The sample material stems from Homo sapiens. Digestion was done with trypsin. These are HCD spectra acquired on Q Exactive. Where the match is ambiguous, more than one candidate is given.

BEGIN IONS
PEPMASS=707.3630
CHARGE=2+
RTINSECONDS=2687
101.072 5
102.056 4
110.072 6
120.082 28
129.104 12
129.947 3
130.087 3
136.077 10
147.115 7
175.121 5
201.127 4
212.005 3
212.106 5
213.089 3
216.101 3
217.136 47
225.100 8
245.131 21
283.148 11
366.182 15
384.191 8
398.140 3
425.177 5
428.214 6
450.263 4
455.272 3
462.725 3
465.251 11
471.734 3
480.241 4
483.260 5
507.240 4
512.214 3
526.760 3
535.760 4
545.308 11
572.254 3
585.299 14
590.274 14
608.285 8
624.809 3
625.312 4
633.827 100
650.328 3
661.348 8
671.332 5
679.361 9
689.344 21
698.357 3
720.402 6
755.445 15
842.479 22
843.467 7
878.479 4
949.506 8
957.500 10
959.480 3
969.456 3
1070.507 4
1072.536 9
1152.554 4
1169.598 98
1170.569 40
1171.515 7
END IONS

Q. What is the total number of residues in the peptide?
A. 13 residues.

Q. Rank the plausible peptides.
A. FPPDDSPLPVSSR
Confidence: confident

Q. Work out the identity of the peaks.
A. {"633.827": "y12(2+)", "1169.598": "y11", "217.136": "a2", "120.082": "imm(F)", "842.479": "y8", "245.131": "b2", "755.445": "y7", "585.299": "y11(2+)", "545.308": "y5", "957.500": "y9", "1072.536": "y10", "175.121": "y1", "625.312": "y12-17(2+)", "1152.554": "b11", "698.357": "p-18(2+)", "624.809": "y12-18(2+)", "213.089": "int PD"}

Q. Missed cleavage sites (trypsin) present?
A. No missed cleavages.